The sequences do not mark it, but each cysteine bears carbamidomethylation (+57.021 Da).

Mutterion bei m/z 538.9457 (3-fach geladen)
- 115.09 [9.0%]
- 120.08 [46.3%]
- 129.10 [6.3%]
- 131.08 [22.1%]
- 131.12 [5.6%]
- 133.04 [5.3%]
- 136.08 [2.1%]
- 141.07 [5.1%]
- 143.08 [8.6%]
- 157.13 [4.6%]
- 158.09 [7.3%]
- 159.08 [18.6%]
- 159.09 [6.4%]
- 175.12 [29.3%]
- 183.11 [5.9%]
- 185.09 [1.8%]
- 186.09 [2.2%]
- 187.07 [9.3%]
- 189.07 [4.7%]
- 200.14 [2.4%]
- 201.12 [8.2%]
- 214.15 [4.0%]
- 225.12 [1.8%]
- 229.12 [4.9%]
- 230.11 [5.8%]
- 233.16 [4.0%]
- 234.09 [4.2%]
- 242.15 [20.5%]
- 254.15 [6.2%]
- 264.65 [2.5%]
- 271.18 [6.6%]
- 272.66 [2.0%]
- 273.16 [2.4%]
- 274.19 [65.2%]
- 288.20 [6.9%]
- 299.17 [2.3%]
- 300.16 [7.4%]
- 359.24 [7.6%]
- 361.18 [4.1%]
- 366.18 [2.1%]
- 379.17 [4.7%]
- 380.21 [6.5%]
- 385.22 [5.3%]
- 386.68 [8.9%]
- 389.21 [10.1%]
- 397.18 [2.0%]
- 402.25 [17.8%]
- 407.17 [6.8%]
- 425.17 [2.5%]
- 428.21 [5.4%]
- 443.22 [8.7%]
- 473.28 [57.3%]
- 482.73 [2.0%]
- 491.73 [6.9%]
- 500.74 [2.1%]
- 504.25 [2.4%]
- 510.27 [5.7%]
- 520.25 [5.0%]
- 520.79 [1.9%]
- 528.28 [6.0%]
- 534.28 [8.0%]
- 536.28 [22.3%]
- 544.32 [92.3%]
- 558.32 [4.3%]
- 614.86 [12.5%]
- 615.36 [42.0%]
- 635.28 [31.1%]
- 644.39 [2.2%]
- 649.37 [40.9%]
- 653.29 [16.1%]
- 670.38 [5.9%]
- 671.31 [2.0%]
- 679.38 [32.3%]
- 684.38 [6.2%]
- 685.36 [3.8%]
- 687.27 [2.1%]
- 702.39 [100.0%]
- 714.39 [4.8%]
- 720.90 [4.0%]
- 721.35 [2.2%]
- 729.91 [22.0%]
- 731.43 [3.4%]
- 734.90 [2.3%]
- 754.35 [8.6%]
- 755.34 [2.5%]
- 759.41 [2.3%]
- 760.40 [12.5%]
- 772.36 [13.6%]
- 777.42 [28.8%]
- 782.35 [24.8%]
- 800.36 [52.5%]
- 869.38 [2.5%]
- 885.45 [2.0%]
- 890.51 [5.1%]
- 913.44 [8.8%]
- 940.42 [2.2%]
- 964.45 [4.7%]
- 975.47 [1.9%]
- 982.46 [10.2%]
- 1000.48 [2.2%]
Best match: EGTHLDFISAAANLR 99%
Modifications: none | Formula: C70H111N21O23 | Theoretical neutral mass: 1613.8162 Da | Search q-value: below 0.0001 | Protein match: E1 ubiquitin-activating enzyme (NEMVEDRAFT_v1g129964, A7SSG6) | Location: 708-722 | Taxon: Nematostella vectensis | Order not shown by the fragments: E1-G2, T3-H4, L5-D6
Ions assigned: 702.39 is y7, 544.32 is y5, 473.28 is y4, 800.36 is b7, 120.08 is imm F, 615.36 is y6, 635.28 is b6-H2O, 175.12 is y1, 782.35 is b7-H2O, 159.08 is a2, 402.25 is y3, 653.29 is b6, 772.36 is a7, 982.46 is b9-H2O, 187.07 is b2, 115.09 is internal-AA-CO, 913.44 is b8, 143.08 is internal-AA, 201.12 is internal-IS, 158.09 is y1-NH3, 288.20 is y2, 491.73 is b9-H2O^2, 407.17 is b4-H2O, 271.18 is y2-NH3, 684.38 is y7-H2O, 183.11 is internal-IS-H2O, 230.11 is internal-SAA, 385.22 is y3-NH3, 520.25 is b5-H2O, 229.12 is internal-LD, 685.36 is y7-NH3, 425.17 is b4, 299.17 is internal-ANL, 186.09 is internal-AN, 1000.48 is b9, 500.74 is b9^2, 366.18 is internal-HLD, 885.45 is a8, 397.18 is a4, 272.66 is y5^2

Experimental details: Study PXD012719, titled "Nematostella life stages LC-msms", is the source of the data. Organism(s): Nematostella vectensis. Digestion protease: trypsin. The fragmentation method was HCD, and the measurements were made on Q Exactive.